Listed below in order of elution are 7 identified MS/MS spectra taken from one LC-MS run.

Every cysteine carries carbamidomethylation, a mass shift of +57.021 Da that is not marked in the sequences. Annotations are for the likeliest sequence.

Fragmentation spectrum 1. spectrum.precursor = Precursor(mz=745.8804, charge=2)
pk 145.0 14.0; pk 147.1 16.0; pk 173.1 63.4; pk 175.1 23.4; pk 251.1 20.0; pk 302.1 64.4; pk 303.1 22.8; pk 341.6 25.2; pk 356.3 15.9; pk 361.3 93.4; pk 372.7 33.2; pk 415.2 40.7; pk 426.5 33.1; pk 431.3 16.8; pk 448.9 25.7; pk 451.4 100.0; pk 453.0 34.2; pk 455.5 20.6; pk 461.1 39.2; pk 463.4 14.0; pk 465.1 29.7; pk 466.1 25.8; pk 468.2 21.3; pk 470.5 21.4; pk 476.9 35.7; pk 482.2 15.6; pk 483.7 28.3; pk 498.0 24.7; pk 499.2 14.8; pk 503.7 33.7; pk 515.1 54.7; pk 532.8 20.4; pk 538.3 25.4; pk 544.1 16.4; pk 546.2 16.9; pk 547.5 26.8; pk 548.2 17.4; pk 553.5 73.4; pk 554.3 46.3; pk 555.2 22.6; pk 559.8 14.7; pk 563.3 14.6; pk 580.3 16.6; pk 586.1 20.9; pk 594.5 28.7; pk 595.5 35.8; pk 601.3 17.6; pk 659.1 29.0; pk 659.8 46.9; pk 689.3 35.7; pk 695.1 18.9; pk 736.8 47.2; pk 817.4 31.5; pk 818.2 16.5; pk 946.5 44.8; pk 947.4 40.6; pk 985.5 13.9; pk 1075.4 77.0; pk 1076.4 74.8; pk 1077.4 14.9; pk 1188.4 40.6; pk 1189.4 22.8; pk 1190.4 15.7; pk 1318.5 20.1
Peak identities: 175.1: y1, 461.1: y4, 689.3: y6, 817.4: y7, 946.5: y8, 1075.4: y9, 538.3: y9++, 1188.4: y10, 659.8: y11++, 173.1: b2, 302.1: b3, 415.2: b4, 544.1: b5, 145.0: a2, 818.2: y7 iso1, 1189.4: y10 iso1
Assignment: TAEIEEQLDSAKR with an M+1 precursor (secure, 99%)
Theoretical neutral mass: 1488.7420 Da
Protein: ATP synthase subunit b (atpF, D6GTQ6)
Observed mass: 1489.746 Da (M+1 peak)
Residues the ladder does not order: T1-A2, L8-D9, S10-K12

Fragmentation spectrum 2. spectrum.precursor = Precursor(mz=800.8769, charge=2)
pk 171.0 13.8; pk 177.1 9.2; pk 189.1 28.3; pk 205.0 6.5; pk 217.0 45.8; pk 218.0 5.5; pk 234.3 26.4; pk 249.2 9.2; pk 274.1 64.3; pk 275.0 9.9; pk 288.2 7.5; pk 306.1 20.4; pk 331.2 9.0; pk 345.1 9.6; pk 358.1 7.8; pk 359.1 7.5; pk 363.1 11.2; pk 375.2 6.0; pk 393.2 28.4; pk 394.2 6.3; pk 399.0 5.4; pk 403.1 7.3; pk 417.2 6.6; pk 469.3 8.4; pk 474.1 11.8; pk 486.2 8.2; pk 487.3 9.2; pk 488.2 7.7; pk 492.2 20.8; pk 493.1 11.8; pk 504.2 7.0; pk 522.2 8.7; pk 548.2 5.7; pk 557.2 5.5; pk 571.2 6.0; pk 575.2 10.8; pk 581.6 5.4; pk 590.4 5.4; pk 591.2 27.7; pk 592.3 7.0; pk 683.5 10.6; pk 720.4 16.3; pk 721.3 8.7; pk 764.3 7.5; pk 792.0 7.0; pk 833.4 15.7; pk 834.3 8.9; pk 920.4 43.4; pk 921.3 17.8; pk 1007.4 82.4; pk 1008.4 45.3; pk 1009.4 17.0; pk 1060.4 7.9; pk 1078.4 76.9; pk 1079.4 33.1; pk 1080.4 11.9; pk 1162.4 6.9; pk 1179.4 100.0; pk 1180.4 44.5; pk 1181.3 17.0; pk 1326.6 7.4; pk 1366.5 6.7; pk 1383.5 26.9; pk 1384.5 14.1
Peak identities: 234.3: y2, 363.1: y3, 492.2: y4, 591.2: y5, 720.4: y6, 833.4: y7, 417.2: y7++, 920.4: y8, 1007.4: y9, 1078.4: y10, 1179.4: y11, 590.4: y11++, 1326.6: y12, 1383.5: y13, 217.0: b2, 274.1: b3, 522.2: b5, 345.1: y3-H2O, 474.1: y4-H2O, 1060.4: y10-H2O, 1162.4: y11-NH3, 683.5: y13-H2O++, 403.1: b4-H2O, 504.2: b5-H2O, 575.2: b6-H2O, 189.1: a2, 393.2: a4, 592.3: y5 iso1, 721.3: y6 iso1, 834.3: y7 iso1, 921.3: y8 iso1, 1008.4: y9 iso1, 1079.4: y10 iso1, 1180.4: y11 iso1, 1384.5: y13 iso1
Assignment: SEGFTASSIEVEESK with an M+1 precursor (secure, 99%)
Theoretical neutral mass: 1598.7312 Da
Protein: SLH domain-containing protein (HMPREF0389_01571, D6GTY1)
Observed mass: 1599.739 Da (M+1 peak)
Residues the ladder does not order: S1-E2, S14-K15

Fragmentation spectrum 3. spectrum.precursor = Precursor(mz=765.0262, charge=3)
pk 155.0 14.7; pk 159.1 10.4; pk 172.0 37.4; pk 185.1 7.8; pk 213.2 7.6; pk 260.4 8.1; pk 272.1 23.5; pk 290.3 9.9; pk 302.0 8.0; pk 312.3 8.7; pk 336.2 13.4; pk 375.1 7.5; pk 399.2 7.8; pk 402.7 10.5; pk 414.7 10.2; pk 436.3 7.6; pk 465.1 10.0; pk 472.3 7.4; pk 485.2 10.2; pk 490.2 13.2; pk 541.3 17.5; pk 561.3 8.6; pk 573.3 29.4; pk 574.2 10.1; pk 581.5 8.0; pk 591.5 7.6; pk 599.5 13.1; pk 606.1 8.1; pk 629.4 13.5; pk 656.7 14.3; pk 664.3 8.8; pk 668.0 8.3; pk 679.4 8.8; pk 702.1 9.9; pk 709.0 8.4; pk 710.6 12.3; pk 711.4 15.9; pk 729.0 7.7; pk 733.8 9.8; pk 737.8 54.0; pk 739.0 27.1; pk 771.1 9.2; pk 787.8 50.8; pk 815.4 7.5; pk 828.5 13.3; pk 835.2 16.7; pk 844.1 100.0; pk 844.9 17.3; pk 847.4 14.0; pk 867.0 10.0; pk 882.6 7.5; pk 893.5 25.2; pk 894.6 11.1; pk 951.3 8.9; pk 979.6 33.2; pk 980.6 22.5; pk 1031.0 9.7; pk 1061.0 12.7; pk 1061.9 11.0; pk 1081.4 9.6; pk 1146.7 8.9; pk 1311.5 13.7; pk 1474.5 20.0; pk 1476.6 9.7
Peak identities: 573.3: y5, 847.4: y7, 1081.4: y9, 541.3: y9++, 1311.5: y11, 656.7: y11++, 1474.5: y12, 737.8: y12++, 787.8: y13++, 844.1: y14++, 893.5: y15++, 951.3: y16++, 979.6: y17++, 1061.0: y18++, 172.0: b2, 729.0: y12-H2O++, 155.0: b2-NH3, 375.1: b4-NH3, 490.2: b5-NH3, 606.1: b6 or b11++, 574.2: y5 iso1
Assignment: GNYGDVLVYDDYAHHPSEIK with an M+1 precursor (secure, 99%)
Theoretical neutral mass: 2291.0495 Da
Protein: UDP-N-acetylmuramate--L-alanine ligase (murC, D6GSN4)
Observed mass: 2292.057 Da (M+1 peak)
Residues the ladder does not order: G1-N2, Y12-A13, P16-K20

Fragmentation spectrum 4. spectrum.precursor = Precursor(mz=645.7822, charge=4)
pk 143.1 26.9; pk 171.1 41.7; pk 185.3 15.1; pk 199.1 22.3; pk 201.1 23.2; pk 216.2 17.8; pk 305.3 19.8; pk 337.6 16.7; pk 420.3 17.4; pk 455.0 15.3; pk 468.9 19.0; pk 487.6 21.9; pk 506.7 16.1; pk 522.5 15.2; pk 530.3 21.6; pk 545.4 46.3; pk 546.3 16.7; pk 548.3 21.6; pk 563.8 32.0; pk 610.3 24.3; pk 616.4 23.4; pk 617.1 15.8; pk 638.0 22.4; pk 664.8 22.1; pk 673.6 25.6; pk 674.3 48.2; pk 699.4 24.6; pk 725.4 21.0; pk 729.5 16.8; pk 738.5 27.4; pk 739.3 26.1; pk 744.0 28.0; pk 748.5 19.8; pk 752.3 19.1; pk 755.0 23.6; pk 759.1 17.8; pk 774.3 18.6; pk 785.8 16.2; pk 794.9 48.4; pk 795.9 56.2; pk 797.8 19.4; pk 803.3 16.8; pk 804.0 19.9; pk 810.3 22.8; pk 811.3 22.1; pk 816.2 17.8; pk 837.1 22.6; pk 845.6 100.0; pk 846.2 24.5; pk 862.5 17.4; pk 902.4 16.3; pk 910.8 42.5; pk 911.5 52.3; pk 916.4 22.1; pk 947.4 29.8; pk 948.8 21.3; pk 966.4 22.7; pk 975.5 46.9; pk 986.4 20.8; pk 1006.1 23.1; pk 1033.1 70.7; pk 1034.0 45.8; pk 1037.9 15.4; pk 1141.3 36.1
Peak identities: 548.3: y4, 810.3: y6, 947.4: y7, 616.4: y9++, 673.6: y10++, 738.5: y11++, 794.9: y12++, 845.6: y13++, 910.8: y14++, 975.5: y15++, 1033.1: y16++, 171.1: b2, 759.1: b7, 143.1: a2, 530.3: y4-H2O or y12+++
Assignment: VAESQDEMTIEDHFHYVDEER with an M+1 precursor (secure, 99%)
Theoretical neutral mass: 2578.0918 Da
Protein: DNA-directed RNA polymerase subunit beta (rpoB, E8RK56)
Observed mass: 2579.100 Da (M+1 peak)
Residues the ladder does not order: V1-A2, E3-Q5, H13-F14, Y16-V17, D18-R21

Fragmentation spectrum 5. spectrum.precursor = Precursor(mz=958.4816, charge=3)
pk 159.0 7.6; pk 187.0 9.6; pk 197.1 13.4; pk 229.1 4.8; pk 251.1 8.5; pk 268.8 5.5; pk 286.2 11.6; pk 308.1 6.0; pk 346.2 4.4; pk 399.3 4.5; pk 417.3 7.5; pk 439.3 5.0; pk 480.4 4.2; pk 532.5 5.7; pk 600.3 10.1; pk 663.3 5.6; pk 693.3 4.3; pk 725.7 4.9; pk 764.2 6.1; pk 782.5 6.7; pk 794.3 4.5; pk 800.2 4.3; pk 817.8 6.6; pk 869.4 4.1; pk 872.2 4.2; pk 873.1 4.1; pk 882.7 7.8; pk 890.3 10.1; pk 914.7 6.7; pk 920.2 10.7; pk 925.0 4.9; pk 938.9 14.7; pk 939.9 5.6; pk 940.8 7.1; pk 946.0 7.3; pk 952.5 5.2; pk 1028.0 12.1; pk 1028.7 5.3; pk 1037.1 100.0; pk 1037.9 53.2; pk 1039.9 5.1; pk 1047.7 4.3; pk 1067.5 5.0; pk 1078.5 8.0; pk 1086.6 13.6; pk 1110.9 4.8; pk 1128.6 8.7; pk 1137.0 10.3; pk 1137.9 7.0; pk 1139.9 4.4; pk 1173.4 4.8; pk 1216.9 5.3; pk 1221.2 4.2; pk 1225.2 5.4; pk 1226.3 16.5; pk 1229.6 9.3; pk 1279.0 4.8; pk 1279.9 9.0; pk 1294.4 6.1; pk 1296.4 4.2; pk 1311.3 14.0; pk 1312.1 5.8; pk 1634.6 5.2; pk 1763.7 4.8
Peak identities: 346.2: y3, 417.3: y4, 794.3: y7, 1634.6: y15, 817.8: y15++, 1763.7: y16, 882.7: y16++, 938.9: y17++, 1037.1: y19++, 1086.6: y20++, 1137.0: y21++, 1229.6: y23++, 1294.4: y24++, 187.0: b2, 286.2: b3, 600.3: b6, 800.2: b8, 1039.9: b20++, 399.3: y4-H2O, 1028.0: y19-H2O++, 159.0: a2, 890.3: y8-NH3 or y25-H2O+++
Assignment: SVVENATVPVIETGTGNCHLYVDAQAK with an M+1 precursor (secure, 99%)
Theoretical neutral mass: 2871.4073 Da
Protein: Gamma-glutamyl phosphate reductase (proA, D6GSA3)
Observed mass: 2872.423 Da (M+1 peak)
Residues the ladder does not order: S1-V2, N5-A6, P9-V10, T13-L20, Y21-D23, Q25-K27

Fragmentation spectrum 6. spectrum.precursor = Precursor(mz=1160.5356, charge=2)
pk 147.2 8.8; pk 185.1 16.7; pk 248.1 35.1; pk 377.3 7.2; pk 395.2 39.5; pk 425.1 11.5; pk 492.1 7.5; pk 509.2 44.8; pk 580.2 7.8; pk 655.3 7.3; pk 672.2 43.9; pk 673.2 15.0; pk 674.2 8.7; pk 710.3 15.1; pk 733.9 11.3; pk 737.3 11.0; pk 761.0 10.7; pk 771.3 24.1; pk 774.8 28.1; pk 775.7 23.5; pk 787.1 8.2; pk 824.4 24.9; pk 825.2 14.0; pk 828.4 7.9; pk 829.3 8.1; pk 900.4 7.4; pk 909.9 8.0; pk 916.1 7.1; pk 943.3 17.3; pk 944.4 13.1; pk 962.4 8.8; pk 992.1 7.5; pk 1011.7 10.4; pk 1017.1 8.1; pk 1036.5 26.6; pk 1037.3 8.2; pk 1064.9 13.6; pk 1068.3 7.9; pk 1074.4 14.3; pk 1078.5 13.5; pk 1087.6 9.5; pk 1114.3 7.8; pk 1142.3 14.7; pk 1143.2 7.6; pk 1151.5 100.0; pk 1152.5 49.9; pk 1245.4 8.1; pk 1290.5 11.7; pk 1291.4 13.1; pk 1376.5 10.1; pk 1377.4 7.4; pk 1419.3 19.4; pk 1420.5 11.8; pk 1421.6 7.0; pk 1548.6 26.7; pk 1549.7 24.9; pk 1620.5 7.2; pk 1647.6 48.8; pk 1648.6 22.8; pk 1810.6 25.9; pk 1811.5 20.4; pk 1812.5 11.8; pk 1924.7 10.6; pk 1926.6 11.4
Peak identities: 147.2: y1, 248.1: y2, 395.2: y3, 509.2: y4, 672.2: y5, 771.3: y6, 900.4: y7, 580.2: y9++, 1245.4: y10, 1376.5: y11, 962.4: y15++, 1068.3: y17++, 185.1: b2, 828.4: b7, 943.3: b8, 1074.4: b9, 1290.5: b11, 710.3: b12++, 1548.6: b13, 774.8: b13++, 1647.6: b14, 824.4: b14++, 1810.6: b15, 1924.7: b16, 1036.5: b17++, 377.3: y3-H2O, 492.1: y4-NH3, 655.3: y5-NH3, 737.3: y12-H2O++, 673.2: y5 iso1, 944.4: b8 iso1, 1377.4: y11 iso1, 1549.7: b13 iso1, 1648.6: b14 iso1, 1811.5: b15 iso1
Assignment: ALIVCRDDMSEEEVYNFTK with an M+1 precursor (secure, 99%)
Theoretical neutral mass: 2318.0559 Da
Protein: TRAP transporter solute receptor, TAXI family (HMPREF0389_00704, D6GPT1)
Observed mass: 2319.057 Da (M+1 peak)
Residues the ladder does not order: A1-L2, I3-V4, C5-D7

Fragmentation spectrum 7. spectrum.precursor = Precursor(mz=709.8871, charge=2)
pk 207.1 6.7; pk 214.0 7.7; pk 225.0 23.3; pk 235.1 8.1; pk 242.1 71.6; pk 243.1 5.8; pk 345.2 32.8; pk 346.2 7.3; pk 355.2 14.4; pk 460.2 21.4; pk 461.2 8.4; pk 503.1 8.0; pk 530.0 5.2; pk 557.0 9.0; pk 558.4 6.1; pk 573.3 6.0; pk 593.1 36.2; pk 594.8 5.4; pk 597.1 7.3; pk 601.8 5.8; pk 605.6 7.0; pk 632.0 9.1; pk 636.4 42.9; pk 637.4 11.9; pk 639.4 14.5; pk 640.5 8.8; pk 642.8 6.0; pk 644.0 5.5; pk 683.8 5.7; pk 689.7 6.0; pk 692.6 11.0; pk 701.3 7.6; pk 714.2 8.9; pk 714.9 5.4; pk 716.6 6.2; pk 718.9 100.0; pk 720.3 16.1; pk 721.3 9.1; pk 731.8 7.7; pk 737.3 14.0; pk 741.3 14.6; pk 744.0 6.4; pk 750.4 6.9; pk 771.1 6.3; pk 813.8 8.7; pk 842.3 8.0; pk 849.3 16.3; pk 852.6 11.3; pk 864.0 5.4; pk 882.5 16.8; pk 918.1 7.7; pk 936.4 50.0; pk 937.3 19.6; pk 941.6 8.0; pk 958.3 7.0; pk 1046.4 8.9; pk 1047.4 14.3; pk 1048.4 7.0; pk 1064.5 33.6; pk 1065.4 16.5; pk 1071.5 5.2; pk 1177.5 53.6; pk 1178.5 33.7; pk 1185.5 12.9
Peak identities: 345.2: y3, 460.2: y4, 573.3: y5, 720.3: y6, 849.3: y7, 936.4: y8, 1064.5: y9, 1177.5: y10, 242.1: b2, 355.2: b3, 1047.4: y9-NH3, 225.0: b2-NH3, 214.0: a2, 1046.4: y9-H2O or a9, 461.2: y4 iso1, 721.3: y6 iso1, 937.3: y8 iso1, 1048.4: y9-NH3 iso1, 1065.4: y9 iso1, 1178.5: y10 iso1
Assignment: LQIQSEFIN(deam)GLR (secure, 98%)
Theoretical neutral mass: 1417.7565 Da
Precursor error: +2.2 ppm
Protein: Acetylglutamate kinase (argB, D6GTX9)
Observed mass: 1417.760 Da
Residues the ladder does not order: L1-Q2, G10-R12

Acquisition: This one is from Filifactor alocis. Recorded for this sample: material: cells; medium: fastidious anaerobe agar; time: 3 days; extract: tryptic digest (PreOmics iST). Protease used: trypsin. The instrument in this experiment was Orbitrap Fusion; ions were fragmented by HCD. MS2 resolution: low (0.5 m/z tolerance).